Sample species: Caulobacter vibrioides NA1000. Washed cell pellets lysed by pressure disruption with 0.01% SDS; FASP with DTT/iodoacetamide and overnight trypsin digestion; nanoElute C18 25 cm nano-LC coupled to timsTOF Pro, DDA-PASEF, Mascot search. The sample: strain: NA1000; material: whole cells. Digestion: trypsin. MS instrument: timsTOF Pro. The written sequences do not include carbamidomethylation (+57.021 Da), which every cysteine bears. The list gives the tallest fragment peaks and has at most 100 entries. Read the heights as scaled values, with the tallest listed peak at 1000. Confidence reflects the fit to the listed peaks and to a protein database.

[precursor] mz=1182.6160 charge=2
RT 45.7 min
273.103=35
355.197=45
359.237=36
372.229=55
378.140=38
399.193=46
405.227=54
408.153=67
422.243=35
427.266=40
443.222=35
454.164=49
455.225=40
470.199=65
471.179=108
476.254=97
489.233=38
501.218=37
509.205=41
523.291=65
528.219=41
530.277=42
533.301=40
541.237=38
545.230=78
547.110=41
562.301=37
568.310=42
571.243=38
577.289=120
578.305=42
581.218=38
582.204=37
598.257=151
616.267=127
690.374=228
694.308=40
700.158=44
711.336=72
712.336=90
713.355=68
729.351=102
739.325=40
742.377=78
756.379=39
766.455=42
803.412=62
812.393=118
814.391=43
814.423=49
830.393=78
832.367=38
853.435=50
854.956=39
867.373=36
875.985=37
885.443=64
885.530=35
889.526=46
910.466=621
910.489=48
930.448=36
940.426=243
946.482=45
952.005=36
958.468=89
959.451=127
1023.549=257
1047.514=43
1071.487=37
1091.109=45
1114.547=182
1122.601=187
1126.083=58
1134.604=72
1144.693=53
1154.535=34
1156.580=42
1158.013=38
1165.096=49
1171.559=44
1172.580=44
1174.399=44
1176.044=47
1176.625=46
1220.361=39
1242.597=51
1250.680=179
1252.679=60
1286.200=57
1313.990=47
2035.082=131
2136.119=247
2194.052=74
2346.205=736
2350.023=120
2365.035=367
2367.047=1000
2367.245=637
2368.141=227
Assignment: NNTGTGALTGAGVGAVLGYLTNTNK 0.99
Elemental formula: C100H166N30O36
Theoretical neutral mass: 2363.2081 Da
Error: +4.0 ppm
Matched intensity: 36%
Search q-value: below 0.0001
Protein: Outer membrane protein (CCNA_00201, A0A0H3C5D4)
Protein positions: 36-60
Species: Caulobacter vibrioides
Peak assignments:
b5-H2O	470.199
b5-NH3	471.179
y4	476.254
b6	545.230
y5	577.289
b7-H2O	598.257
b7	616.267
y6	690.374
b8-H2O	711.336
b8-NH3	712.336
b8	729.351
b9-H2O	812.393
b9	830.393
y7	853.435
y8	910.466
y19^2+	910.489
b11	958.468
y9	1023.549
b13	1114.547
y10	1122.601
b14-NH3	1154.535
b14	1171.559
y11-NH3	1176.625
b15	1242.597
y12	1250.680
y22	2035.082
y23	2136.119